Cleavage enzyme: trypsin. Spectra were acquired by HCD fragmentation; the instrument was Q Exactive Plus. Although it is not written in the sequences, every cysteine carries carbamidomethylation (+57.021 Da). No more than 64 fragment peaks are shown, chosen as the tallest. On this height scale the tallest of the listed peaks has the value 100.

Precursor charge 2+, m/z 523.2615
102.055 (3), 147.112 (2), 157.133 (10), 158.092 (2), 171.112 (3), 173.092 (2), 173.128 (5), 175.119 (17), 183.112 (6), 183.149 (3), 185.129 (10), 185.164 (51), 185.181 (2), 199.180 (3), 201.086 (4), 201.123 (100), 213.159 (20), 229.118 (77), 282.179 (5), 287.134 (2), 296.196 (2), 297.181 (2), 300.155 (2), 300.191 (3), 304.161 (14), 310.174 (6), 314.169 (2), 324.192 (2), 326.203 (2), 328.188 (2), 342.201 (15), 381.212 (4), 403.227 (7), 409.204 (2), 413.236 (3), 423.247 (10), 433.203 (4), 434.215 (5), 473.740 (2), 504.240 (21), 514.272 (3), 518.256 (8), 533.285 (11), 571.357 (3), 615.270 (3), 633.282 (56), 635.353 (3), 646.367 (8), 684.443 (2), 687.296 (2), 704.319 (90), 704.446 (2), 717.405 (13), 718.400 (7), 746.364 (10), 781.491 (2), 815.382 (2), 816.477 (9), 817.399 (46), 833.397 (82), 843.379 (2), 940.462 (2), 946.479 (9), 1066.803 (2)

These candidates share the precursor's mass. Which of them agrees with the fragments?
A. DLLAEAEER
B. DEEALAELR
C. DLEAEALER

DLLAEAEER (A).

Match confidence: near certain, 99%
Assignments:
y_1 +R 175.119
y_2 +E 304.161
y_3 +E 433.203
y_4 +A 504.240
y_5 +E 633.282
y_6 +A 704.319
y_7 +L 817.399
y_7^2 409.204
b_2 +DL 229.118
b_3 +L 342.201
b_4 +A 413.236
y_1-17 158.092
y_2-17 287.134
y_5-18 615.270
y_6-17 687.296
b_3-18 324.192
a_2 201.123
int. LA-28 157.133
int. AE-28 173.092
int. LA 185.129
int. AE 201.086
int. LAE 314.169
immonium E 102.055
Probable second peptide in the scan: VLSLDDVER/2 at m/z 523.28, with b_2 213.159, b_3 300.191, y_3 403.227, y_4 518.256, y_6 746.364, y_7 833.397, y_8 946.479